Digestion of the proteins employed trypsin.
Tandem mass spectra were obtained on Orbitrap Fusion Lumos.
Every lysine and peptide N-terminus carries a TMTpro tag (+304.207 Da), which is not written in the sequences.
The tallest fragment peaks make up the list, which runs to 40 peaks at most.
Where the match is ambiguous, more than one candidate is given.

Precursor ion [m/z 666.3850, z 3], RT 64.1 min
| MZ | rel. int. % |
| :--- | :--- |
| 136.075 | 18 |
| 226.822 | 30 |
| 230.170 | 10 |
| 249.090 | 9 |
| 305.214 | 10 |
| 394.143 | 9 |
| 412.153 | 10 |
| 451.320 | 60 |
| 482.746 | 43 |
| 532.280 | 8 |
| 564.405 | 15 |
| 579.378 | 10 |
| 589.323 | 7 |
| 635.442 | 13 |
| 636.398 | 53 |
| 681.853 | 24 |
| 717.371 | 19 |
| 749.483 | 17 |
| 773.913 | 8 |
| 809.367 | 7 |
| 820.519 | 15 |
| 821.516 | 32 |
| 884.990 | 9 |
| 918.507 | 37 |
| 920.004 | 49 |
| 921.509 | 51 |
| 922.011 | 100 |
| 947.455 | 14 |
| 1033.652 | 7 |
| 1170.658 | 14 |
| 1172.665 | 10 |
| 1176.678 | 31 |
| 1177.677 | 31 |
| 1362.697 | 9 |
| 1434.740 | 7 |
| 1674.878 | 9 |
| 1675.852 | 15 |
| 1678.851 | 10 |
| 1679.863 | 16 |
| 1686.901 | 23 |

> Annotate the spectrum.
451.32 = y1+ +K, 564.41 = y2+ +L, 635.44 = y3+ +A, 821.52 = y5+ +GE, 1033.65 = y7+ +VL, 482.75 = b5++, 532.28 = b6++ +V, 1362.70 = b9+ +LGE, 681.85 = b9++, 717.37 = b10++ +A, 773.91 = b11++ +L, 947.46 = b5-NH3+, 305.21 = whole tag

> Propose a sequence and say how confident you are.
MQREDVLGEALK (prob. 0.99)